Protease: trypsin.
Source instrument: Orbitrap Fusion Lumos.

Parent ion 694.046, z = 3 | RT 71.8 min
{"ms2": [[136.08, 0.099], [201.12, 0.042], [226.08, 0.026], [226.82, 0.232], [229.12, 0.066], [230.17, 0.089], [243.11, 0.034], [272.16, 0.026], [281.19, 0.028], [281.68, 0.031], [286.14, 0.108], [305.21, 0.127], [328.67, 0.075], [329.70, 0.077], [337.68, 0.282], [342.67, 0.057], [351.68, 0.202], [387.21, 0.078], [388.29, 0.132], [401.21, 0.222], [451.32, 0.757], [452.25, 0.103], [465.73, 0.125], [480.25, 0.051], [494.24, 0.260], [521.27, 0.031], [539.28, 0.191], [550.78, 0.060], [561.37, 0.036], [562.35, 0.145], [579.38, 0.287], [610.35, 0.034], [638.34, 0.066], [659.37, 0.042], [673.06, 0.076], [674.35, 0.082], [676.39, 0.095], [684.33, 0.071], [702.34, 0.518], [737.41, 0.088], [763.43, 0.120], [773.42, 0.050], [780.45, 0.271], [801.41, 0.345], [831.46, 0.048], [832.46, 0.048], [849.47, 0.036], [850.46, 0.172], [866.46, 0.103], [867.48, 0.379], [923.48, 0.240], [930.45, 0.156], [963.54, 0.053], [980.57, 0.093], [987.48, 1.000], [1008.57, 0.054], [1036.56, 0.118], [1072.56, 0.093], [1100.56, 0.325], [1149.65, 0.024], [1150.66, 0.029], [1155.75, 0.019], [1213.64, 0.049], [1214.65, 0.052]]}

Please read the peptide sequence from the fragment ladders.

Precursor record: m/z 694.046 | charge 3+ | neutral mass 2079.116 Da.

In the y series, reading runs from the C-terminus and begins at water plus a proton (19.018):
y1 451.32: +432.30 = K(+304.21)
y2 579.38: +128.06 = Q
y4 780.45: +201.07 = a gap that fits N + S (order open)
y5 867.48: +87.03 = S
y6 980.57: +113.09 = L/I
Interval from the last y ion to the full peptide (MH+): 1099.55 = residues left unassigned

b series, N-terminal end first, starting from the mass of a proton (1.007):
b1 452.25: +451.24 = M(+15.99) with the terminal +304.21
b2 539.28: +87.03 = S
b3 702.34: +163.06 = Y
b4 801.41: +99.07 = V
b5 930.45: +129.04 = E
b6 987.48: +57.03 = G
b7 1100.56: +113.08 = L/I
b8 1213.64: +113.08 = L/I

From these steps alone: [TMTpro]-M[Oxidation]SYVEGLLS[201.07 Da]QK[TMTpro]. Mass does not tell L from I, so L stands for either.

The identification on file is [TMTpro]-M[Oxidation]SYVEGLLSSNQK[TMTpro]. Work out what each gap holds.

- SN: calculated 201.075, observed 201.07
Whole peptide: calculated 2079.117 Da, measured 2079.116.

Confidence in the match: 0.99
What each peak is: immonium Y at 136.08; int(LS) at 201.12; int(VE) at 229.12; int(NQ) at 243.11; y2-NH3++ at 281.68; int(VEG) at 286.14; whole tag at 305.21; y1 at 451.32; b1 at 452.25; b2-H2O at 521.27; b2 at 539.28; y2-H2O at 561.37; y2-NH3 at 562.35; y2 at 579.38; b3-CH4SO at 638.34; a3 at 674.35; y3-NH3 at 676.39; b3-H2O at 684.33; b3 at 702.34; b4-CH4SO at 737.41; y4-NH3 at 763.43; a4 at 773.42; y4 at 780.45; b4 at 801.41; y5-H2O at 849.47; y5-NH3 at 850.46; b5-CH4SO at 866.46; y5 at 867.48; b6-CH4SO at 923.48; b5 at 930.45; y6-NH3 at 963.54; y6 at 980.57; b6 at 987.48; b7-CH4SO at 1036.56; a7 at 1072.56; b7 at 1100.56; b8-CH4SO at 1149.65; b8-CH4SO M+1 at 1150.66; b8 at 1213.64; b8 M+1 at 1214.65